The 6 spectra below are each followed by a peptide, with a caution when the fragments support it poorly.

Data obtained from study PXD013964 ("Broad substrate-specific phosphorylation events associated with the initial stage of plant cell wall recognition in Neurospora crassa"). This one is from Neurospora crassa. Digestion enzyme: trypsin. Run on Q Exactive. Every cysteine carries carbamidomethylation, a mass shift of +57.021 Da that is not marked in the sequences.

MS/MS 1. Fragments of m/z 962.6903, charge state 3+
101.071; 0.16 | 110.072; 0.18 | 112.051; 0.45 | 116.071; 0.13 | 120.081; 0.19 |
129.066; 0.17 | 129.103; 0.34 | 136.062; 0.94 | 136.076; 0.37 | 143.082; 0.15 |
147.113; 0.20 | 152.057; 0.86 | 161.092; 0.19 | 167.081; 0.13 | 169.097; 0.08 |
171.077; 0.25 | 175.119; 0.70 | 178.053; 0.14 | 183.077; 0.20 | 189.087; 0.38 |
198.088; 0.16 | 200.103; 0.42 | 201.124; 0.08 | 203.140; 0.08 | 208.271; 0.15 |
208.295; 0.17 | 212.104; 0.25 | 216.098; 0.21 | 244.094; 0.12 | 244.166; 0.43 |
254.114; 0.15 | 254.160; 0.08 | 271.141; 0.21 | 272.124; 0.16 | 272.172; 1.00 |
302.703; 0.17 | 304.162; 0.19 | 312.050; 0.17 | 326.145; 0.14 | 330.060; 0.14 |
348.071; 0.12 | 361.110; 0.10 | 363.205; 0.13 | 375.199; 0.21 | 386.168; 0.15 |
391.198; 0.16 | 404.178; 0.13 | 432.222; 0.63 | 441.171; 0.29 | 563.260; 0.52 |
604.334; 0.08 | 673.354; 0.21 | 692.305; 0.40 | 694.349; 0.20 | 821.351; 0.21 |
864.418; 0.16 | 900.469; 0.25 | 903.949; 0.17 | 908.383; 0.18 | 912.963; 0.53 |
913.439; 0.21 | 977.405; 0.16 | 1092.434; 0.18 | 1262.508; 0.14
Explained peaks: y1 +R = 175.119 | y2 +E = 304.162 | y3 +A = 375.199 | y4 +G = 432.222 | y5 +M = 563.260 | y6 +E = 692.305 | y7 +E = 821.351 | y8 +S = 908.383 | b2 +TS = 189.087 | b4 +TN = 404.178 | y9-H3PO4 = 977.405 | y10-H3PO4 = 1092.434 | b2-H2O = 171.077 | b3-H2O = 272.124 | b4-H2O = 386.168 | a2 = 161.092 | int NPN = 326.145 | int PNND = 441.171 | imm. Q = 101.071
Plausible peptides: {"TSTNPNNDQLDDLS[Phospho]TDS[Phospho]SEEMGAER": "70%", "TSTNPNNDQLDDLST[Phospho]DS[Phospho]SEEMGAER": "25%"}
Species: Neurospora crassa

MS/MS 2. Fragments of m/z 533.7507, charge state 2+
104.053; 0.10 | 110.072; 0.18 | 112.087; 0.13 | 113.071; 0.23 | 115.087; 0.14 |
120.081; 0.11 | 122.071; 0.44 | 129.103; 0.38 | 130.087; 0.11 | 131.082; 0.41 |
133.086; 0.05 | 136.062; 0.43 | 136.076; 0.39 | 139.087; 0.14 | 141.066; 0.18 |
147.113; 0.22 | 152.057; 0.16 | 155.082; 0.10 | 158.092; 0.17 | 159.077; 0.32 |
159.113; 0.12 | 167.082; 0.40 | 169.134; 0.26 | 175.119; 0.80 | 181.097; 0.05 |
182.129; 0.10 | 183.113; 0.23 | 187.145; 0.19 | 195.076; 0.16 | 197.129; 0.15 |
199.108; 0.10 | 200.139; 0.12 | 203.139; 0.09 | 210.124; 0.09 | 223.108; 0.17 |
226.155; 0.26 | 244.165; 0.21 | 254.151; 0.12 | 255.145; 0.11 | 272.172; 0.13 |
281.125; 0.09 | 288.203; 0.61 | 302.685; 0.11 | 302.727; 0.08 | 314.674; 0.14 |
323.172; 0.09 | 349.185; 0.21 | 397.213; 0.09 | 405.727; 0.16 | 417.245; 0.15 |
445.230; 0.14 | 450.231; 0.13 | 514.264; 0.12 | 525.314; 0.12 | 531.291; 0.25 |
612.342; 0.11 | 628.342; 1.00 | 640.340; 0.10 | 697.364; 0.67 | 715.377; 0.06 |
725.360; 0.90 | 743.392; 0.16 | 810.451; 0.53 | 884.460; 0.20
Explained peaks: y1 +R = 175.119 | y2 +L = 288.203 | y3 +E = 417.245 | y4 +N = 531.291 | y5 +P = 628.342 | y5(2+) = 314.674 | b2 +GT = 159.077 | y1-NH3 = 158.092 | y4-NH3 = 514.264 | y6-H3PO4 = 697.364 | y6-H3PO4(2+) = 349.185 | y7-H3PO4 = 810.451 | y7-H3PO4(2+) = 405.727 | b2-H2O = 141.066 | b3-H2O = 254.151 | a2 = 131.082 | a3 = 244.165 | imm. R-NH3 = 112.087
Plausible peptides: {"GTIS[Phospho]PNELR": "99%"}
Calculated monoisotopic mass: 1065.4856 Da; Species: Neurospora crassa; Residues the ladder does not order: G1-T2, I3-S4

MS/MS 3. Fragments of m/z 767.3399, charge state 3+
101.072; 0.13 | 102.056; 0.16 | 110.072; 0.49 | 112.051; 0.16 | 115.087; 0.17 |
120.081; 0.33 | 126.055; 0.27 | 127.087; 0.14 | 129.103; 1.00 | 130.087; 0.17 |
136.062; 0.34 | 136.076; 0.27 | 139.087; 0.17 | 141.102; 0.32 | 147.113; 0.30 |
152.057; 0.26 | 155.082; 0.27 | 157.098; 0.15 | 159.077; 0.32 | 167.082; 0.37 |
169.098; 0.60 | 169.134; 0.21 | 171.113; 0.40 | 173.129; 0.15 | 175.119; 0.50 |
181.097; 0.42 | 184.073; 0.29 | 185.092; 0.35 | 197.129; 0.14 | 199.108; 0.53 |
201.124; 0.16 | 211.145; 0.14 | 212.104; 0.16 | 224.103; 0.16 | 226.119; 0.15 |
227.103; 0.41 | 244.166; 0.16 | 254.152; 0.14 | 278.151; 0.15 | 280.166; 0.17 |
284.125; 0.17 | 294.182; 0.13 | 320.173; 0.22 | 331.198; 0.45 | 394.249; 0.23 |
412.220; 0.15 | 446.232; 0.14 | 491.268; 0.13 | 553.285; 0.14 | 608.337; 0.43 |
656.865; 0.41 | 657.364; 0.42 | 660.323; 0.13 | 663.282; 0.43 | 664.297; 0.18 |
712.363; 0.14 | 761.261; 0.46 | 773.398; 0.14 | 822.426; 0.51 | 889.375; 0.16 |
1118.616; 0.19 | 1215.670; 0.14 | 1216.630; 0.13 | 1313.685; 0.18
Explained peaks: y1 +K = 147.113 | y3 +PS = 331.198 | y4 +D = 446.232 | y6 +VD = 660.323 | y7 +L = 773.398 | b7 = 761.261 | y1-H2O = 129.103 | y1-NH3 = 130.087 | y3-H2O(2+) = 157.098 | b3-H3PO4 = 320.173 | b7-H3PO4 = 663.282 | b9-H3PO4 = 889.375 | imm. E = 102.056 | imm. H = 110.072
Plausible peptides: {"S[Phospho]LHGDGNPEPSLNELVDDPSK": "90%"}
Calculated monoisotopic mass: 2299.0006 Da; Species: Neurospora crassa; Residues the ladder does not order: S1-N7, P8-E14, V16-D17, P19-S20

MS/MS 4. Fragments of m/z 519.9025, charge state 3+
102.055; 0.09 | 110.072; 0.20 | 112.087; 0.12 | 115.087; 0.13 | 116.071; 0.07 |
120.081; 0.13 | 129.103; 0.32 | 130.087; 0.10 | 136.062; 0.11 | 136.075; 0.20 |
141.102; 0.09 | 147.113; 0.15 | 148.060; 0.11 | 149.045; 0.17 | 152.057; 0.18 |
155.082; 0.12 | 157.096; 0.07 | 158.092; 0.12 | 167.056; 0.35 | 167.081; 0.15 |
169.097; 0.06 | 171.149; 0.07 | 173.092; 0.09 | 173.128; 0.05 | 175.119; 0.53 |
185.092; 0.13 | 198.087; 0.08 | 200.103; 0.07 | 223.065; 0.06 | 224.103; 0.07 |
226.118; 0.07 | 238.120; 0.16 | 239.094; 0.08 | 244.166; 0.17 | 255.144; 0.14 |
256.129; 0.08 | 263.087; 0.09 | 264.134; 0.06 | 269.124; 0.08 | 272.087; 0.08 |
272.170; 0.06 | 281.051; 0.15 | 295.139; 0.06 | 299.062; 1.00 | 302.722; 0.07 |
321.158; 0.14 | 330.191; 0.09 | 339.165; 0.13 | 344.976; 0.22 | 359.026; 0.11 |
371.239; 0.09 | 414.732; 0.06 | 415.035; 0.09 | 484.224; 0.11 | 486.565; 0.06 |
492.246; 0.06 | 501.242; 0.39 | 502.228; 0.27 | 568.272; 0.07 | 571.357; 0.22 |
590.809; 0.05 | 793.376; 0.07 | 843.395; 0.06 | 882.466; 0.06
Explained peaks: y1 +K = 147.113 | y2 +P = 244.166 | y8 = 793.376 | b2 +GV = 157.096 | y1-NH3 = 130.087 | b3-H3PO4 = 226.118 | b7-H3PO4 = 568.272 | a2 = 129.103 | imm. F = 120.081
Plausible peptides: {"GVS[Phospho]PASSVGGSNSFPK": "50%", "GVSPASS[Phospho]VGGSNSFPK": "20%", "GVSPAS[Phospho]SVGGSNSFPK": "10%", "anything else": "20%"}

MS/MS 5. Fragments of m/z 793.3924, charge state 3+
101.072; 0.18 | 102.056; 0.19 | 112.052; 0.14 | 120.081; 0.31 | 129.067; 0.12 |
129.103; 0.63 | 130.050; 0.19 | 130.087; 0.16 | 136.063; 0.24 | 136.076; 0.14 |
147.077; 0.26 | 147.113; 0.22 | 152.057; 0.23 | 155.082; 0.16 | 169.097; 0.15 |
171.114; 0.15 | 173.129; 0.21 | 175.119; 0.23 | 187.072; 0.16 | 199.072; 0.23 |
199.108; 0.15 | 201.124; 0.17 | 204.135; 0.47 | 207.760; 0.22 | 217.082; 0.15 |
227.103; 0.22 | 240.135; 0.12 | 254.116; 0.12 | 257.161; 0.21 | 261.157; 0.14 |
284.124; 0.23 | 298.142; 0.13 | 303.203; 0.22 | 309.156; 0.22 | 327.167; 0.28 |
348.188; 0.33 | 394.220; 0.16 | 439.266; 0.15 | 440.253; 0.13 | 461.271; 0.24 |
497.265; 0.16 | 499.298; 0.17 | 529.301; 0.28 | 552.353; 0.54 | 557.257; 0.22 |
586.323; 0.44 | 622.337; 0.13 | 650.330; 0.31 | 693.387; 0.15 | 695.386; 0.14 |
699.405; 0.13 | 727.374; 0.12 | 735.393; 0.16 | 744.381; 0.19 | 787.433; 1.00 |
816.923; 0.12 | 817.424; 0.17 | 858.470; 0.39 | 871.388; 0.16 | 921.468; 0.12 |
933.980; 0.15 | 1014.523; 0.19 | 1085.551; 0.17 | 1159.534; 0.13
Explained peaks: y1 +K = 147.113 | y2 +N = 261.157 | y3 +S = 348.188 | y4 +L = 461.271 | y7 +PTQ = 787.433 | y7(2+) = 394.220 | y8 +A = 858.470 | y18(2+) = 921.468 | b2 +KQ = 257.161 | b5 +S[Phospho]LI = 650.330 | y1-H2O = 129.103 | y1-NH3 = 130.087 | b2-NH3 = 240.135 | b2-H2O(2+) = 120.081 | b4-H3PO4 = 439.266 | b5-H3PO4 = 552.353 | a5 = 622.337 | int PTQ-H2O = 309.156 | int PTQ = 327.167 | int PTQL = 440.253 | int PSSLGD = 557.257 | imm. Q = 101.072 | imm. E = 102.056
Plausible peptides: {"KQS[Phospho]LIPSSLGDENAAPTQLSNK": "90%"}
Calculated monoisotopic mass: 2377.1526 Da; Species: Neurospora crassa; Residues the ladder does not order: K1-Q2, S3-L4, P6-A14, P16-Q18

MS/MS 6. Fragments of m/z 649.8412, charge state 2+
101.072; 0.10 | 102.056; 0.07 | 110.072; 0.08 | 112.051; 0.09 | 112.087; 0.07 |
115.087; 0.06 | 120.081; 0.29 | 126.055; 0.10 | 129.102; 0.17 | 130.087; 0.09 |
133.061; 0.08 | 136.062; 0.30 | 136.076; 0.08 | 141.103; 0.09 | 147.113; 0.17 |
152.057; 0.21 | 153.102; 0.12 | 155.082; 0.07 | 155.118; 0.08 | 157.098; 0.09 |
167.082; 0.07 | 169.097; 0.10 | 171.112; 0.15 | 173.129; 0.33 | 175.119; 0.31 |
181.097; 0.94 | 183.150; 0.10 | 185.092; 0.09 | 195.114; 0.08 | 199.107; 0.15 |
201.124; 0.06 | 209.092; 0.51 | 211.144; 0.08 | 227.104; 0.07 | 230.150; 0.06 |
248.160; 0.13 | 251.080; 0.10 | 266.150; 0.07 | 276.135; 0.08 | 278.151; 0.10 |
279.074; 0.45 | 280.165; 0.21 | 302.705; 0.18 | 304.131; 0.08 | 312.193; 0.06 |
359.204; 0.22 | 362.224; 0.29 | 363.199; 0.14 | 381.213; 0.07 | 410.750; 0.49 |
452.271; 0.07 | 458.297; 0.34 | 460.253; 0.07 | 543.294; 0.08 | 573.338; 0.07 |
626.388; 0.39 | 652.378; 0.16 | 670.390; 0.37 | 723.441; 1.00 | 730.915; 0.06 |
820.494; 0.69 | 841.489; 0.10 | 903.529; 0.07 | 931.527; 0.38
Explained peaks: y1 +K = 147.113 | y2 +T = 248.160 | y4 +PL = 458.297 | y6 +PA = 626.388 | y7 +P = 723.441 | y7(2+) = 362.224 | y8 +P = 820.494 | y8(2+) = 410.750 | b2 +SL = 201.124 | y1-H2O = 129.102 | y1-NH3 = 130.087 | y2-H2O = 230.150 | y9-H3PO4 = 903.529 | y9-H3PO4(2+) = 452.271 | b3-H2O = 280.165 | b4-H3PO4 = 381.213 | a2 = 173.129 | int PPA = 266.150 | int PLT = 312.193 | int PPPAP = 460.253 | int PPPAPL = 573.338
Plausible peptides: {"SLPT[Phospho]PPPAPLTK": "95%"}
Calculated monoisotopic mass: 1297.6683 Da; Species: Neurospora crassa; Residues the ladder does not order: S1-L2, P3-T4, P7-A8, P9-L10